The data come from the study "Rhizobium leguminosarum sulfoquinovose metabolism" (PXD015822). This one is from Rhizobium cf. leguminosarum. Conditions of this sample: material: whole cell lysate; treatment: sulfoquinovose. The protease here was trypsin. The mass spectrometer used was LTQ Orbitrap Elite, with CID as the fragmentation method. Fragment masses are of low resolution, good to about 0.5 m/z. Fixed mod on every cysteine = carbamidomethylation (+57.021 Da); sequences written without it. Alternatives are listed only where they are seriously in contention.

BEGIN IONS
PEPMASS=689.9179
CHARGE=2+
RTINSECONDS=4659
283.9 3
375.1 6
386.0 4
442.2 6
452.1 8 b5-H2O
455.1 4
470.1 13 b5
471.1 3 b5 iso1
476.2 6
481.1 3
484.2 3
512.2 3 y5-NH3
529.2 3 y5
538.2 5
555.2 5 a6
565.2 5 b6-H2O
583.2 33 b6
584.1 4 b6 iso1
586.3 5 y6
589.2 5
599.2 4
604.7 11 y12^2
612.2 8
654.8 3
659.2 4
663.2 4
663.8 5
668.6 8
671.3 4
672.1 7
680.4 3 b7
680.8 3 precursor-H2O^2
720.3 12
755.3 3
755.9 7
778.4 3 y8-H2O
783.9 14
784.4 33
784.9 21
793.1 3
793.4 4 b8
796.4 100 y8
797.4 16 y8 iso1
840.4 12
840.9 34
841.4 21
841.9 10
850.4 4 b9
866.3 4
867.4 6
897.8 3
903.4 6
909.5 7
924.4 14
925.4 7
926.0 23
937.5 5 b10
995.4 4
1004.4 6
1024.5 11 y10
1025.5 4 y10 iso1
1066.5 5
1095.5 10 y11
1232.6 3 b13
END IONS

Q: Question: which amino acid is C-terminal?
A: Lysine (K).

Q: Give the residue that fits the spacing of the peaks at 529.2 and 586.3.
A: Peak-to-peak difference 57.1; matches glycine (G), residue mass 57.0.

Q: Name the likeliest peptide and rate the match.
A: VAIADIPLGSPVVK - secure

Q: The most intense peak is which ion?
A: The ion observed at m/z 796.4 is y8. It represents the last 8 residues (PLGSPVVK), charge 1+.

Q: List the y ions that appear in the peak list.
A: y5, y6, y8, y10, y11 and y12.